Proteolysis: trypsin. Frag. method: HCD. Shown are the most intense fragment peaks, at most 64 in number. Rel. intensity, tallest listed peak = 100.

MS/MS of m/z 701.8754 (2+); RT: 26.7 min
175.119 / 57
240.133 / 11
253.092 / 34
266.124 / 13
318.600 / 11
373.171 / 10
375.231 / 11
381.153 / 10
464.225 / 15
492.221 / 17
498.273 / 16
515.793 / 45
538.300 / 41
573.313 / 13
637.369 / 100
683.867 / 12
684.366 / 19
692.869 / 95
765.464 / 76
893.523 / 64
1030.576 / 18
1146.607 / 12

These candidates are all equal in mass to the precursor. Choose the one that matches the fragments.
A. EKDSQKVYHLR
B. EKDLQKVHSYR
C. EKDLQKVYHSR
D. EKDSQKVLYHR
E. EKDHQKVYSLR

E

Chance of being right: 99%
Matched peaks:
175.119  y1
240.133  b2-H2O
253.092  DH internal
266.124  HQ internal
373.171  b3
375.231  y3
381.153  DHQ internal
492.221  b4-H2O
515.793  y8^2
538.300  y4
573.313  y9^2
637.369  y5
692.869  precursor-H2O^2
765.464  y6
893.523  y7
1030.576  y8